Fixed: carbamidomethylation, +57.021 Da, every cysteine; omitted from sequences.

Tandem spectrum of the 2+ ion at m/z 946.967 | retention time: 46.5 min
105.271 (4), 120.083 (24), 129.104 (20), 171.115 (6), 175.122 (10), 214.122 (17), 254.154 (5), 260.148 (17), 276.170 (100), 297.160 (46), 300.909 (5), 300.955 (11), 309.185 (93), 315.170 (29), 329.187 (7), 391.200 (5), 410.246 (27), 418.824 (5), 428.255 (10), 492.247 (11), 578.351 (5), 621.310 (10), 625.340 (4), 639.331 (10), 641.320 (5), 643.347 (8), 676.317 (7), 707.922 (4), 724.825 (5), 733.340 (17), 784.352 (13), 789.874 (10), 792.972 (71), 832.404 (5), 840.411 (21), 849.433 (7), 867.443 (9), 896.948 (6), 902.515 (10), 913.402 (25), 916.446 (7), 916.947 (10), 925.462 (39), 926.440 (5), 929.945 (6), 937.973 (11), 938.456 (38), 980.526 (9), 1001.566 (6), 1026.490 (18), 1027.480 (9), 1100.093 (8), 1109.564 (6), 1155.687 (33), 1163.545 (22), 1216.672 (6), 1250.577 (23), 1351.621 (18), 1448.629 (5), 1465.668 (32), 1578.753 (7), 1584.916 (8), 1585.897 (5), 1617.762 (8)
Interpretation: (carb)-GITINTSHIEYETDTR (75%); or none of these (25%)
What each peak is:
175.122 y1
276.170 y2
391.200 y3
492.247 y4
784.352 y6
913.402 y7
1026.490 y8
1163.545 y9
1250.577 y10
1351.621 y11
676.317 y11++
1465.668 y12
733.340 y12++
1578.753 y13
789.874 y13++
840.411 y14++
896.948 y15++
214.122 b2
315.170 b3
428.255 b4
643.347 b6
867.443 b8
980.526 b9
1109.564 b10
1617.762 b14
1448.629 y12-NH3
724.825 y12-NH3++
297.160 b3-H2O
410.246 b4-H2O
625.340 b6-H2O
849.433 b8-H2O
937.973 p-H2O++
938.456 p-NH3++
329.187 TIN internal

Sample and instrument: Conditions of this sample: material: bacterial cells; medium: meat simulation medium; time: exponential growth phase. For digestion, trypsin was used. Run on Q Exactive HF-X, fragmented with HCD.